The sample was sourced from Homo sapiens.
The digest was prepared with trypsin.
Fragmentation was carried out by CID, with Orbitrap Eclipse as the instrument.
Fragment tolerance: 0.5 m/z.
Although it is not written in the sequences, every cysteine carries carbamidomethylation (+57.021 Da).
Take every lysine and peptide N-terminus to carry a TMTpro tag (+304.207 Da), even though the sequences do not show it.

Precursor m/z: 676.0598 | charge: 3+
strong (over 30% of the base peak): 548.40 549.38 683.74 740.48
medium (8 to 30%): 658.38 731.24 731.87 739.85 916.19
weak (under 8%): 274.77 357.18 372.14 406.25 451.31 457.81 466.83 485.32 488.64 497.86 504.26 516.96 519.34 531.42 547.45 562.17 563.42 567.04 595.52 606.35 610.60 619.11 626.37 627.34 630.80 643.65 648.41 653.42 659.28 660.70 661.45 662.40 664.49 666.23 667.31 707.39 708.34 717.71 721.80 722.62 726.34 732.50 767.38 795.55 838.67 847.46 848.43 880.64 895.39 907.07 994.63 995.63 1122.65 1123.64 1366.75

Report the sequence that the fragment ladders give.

For the precursor at m/z 676.0598 in charge state 3+, the neutral mass is 2025.158 Da.

Here is the y series, read from the C-terminus and starting from water plus a proton (19.018):
y1 451.31: +432.29 = K(+304.21)
y2 548.40: +97.09 = P
y3 661.45: +113.05 = L/I
Remainder from the last y ion to MH+: 1364.71 = a gap, not read here

Here is the b series, read from the N-terminus and starting from a proton (1.007):
b1 406.25: +405.24 = T with the terminal +304.21
b2 519.34: +113.09 = L/I
b3 606.35: +87.01 = S
b4 707.39: +101.04 = T
b(n) 994.63: +287.24 = possibly M + R, or T + W
b(n) 1122.65: +128.02 = Q

b 1122.65 plus y 661.45 differs from the neutral mass plus two protons by 243.07 = possibly D + Q, or E + N, or G + W, or R + S

The steps fix TLST[287.24]Q[243.07]LPK, where a mass stands for residues that they leave open. Read L as L or I.

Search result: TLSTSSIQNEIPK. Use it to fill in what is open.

287.24: SSI, 287.148 by calculation
243.07: NE, 243.086 by calculation
The peptide's calculated mass is 2025.160 Da.

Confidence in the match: 0.99
Assignments: 451.31 y1+; 548.40 y2+; 661.45 y3+; 516.96 y6++; 406.25 b1+; 519.34 b2+; 606.35 b3+; 707.39 b4+; 994.63 b7+; 497.86 b7++; 1122.65 b8+; 683.74 b10++; 739.85 b11++; 731.24 b11-H2O++; 549.38 y2+ isotope; 662.40 y3+ isotope